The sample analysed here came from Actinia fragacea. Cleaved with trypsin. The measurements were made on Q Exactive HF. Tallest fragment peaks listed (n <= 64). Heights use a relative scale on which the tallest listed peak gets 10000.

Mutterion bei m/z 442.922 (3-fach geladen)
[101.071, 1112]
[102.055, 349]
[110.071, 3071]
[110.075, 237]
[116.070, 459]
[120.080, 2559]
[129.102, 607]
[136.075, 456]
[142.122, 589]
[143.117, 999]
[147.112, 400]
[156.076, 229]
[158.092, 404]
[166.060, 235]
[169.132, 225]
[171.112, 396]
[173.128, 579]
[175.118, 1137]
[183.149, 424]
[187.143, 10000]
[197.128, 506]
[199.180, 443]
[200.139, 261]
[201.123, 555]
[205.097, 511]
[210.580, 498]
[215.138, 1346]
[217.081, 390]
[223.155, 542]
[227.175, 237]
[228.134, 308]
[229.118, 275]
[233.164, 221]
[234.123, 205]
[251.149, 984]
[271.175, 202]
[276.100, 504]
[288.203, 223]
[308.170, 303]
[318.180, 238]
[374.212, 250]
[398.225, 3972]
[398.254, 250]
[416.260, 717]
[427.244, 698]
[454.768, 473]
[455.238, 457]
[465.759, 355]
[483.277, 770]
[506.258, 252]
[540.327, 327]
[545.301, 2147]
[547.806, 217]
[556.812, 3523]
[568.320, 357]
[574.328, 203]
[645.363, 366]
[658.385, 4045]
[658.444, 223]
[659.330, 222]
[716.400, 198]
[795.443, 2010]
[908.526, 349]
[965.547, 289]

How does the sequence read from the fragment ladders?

Precursor: m/z 442.922; charge: 3+; neutral mass: 1325.744 Da.

The y series goes from the C-terminus, and its starting value is water plus a proton (19.018):
y1 175.118: +156.100 = R
y2 288.203: +113.085 = L/I
y3 416.260: +128.057 = Q
y4 545.301: +129.041 = E
y5 658.385: +113.084 = L/I
y6 795.443: +137.058 = H
y7 908.526: +113.083 = L/I
y8 965.547: +57.021 = G
From the last y ion up to MH+: 361.20 = a gap, left open

Result: <gap 361.20>GLHLEQLR, incomplete where a mass is shown. L stands for leucine or isoleucine, which have the same mass.

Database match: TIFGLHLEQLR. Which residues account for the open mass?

361.20: TIF, 361.200 by calculation
Calculated mass 1325.746 Da; observed 1325.744 Da.

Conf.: 99%
Fragment matches: Imm-Q 101.071; Imm-E 102.055; Imm-H 110.071; Imm-F 120.080; int. GL-CO 143.117; y1-NH3 158.092; int. GL 171.112; y1 175.118; a2 187.143; b2-H2O 197.128; int. FG 205.097; b2 215.138; int. LH-CO 223.155; int. LH 251.149; y2-NH3 271.175; y2 288.203; int. GLH 308.170; int. IFG 318.180; y6(2+) 398.225; y3 416.260; y7(2+) 454.768; int. FGLH 455.238; y8(2+) 483.277; y4 545.301; y9-H2O(2+) 547.806; y9(2+) 556.812; y5 658.385; y6 795.443; y7 908.526; y8 965.547